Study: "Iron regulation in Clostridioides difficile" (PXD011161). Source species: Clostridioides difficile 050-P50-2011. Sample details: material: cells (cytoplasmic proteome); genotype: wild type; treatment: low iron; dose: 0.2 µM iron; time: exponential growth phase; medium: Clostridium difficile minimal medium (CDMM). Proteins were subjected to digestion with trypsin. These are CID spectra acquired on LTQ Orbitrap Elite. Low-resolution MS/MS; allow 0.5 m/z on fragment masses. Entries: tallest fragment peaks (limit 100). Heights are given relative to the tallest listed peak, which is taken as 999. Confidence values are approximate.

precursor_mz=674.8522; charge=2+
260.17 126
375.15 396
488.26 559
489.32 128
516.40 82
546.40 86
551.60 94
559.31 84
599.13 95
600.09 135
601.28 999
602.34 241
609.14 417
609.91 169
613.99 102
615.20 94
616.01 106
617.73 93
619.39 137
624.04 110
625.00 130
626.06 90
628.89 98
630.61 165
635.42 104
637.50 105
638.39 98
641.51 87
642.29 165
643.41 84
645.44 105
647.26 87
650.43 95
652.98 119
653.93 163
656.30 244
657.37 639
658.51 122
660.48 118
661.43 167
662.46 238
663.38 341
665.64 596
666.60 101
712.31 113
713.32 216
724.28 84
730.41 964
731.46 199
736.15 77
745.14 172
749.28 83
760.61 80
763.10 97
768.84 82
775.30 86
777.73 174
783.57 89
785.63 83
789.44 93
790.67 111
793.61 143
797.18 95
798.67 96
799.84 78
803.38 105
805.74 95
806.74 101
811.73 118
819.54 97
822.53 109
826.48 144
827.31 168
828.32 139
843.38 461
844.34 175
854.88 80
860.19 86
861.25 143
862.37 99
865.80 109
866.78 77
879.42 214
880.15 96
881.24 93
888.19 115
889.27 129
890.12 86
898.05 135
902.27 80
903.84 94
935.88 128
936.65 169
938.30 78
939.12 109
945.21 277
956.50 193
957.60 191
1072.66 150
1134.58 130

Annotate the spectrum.
260.17: y(2) +IK; 375.15: y(3) +D; 488.26: y(4) +L; 601.28: y(5) +I; 730.41: y(6) +E; 843.38: y(7) +L; 861.25: b(7); 713.32: y(6)-NH3; 826.48: y(7)-NH3; 665.64: parent-H2O++; 489.32: y(4) iso1; 602.34: y(5) iso1; 731.46: y(6) iso1; 862.37: b(7) iso1

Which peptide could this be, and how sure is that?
{"EFDNLEILDIK": "very high"}